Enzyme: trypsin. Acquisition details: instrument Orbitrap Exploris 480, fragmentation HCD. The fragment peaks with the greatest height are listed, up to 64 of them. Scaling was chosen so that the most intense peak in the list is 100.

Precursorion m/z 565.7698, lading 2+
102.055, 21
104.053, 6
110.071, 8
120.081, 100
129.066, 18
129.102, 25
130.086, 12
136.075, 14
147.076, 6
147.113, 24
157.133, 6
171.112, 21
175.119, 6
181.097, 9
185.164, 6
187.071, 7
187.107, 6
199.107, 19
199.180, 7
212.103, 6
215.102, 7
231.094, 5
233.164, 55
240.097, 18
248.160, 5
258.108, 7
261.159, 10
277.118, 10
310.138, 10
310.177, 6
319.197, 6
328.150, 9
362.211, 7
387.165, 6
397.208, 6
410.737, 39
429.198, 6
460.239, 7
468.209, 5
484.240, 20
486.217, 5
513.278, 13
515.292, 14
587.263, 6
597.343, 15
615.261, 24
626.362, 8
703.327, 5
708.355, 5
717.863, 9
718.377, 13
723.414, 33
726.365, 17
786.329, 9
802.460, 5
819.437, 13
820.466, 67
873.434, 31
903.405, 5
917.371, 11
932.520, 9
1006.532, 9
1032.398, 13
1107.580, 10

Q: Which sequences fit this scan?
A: EQFELSSYK (very strong, 99%)

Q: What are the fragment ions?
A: 120.081 F immonium, 873.434 y7, 129.102 y1-H2O, 147.113 y1, 102.055 a1, 484.240 y4, 240.097 b2-H2O, 726.365 y6, 136.075 Y immonium, 130.086 y1-NH3, 258.108 b2, 387.165 b3-H2O, 397.208 y3, 310.177 y2, 708.355 y6-H2O
Probable co-eluting peptide: FLPTETGEPPLGHATK (3+), giving 248.160 y2, 261.159 b2, 319.197 y3, 513.278 y5, 626.362 y6, 723.414 y7, 820.466 y8, 1006.532 y10, 1107.580 y11